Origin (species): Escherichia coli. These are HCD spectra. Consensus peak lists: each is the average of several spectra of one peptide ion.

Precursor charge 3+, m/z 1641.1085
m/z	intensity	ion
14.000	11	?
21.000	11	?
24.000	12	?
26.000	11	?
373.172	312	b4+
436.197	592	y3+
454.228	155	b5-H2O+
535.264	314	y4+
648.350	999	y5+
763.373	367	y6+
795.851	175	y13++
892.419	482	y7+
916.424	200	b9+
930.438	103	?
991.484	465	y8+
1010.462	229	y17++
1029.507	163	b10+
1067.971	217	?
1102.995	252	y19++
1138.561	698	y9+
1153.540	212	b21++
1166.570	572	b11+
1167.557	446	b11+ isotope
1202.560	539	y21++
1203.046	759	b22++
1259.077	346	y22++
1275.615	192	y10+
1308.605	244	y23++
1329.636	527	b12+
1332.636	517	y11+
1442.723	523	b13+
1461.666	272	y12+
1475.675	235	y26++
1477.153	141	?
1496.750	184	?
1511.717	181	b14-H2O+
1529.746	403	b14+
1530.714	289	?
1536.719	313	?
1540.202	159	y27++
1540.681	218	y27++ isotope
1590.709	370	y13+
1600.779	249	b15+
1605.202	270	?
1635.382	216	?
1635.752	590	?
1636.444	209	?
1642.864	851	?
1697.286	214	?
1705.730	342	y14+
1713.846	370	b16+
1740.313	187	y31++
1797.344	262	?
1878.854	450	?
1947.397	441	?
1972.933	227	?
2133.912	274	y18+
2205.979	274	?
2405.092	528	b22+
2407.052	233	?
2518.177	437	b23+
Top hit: VTDGVVTDEIHYLSAIEEGNYVIAQANSNLDEEGHFVEDLVTC[+57.0215]R
Estimated probability: 99%
Modifications: carbamidomethylation on C43; Matched intensity: 72%; Protein match: DNA-directed RNA polymerase subunit beta (rpoB, P0A8V2); Position in protein: 594-637; Organism: Escherichia coli; Stretches of unproven order: V1-G4, V5-E9, G19-Y21, A24-Q25, S28-L30, T42-R44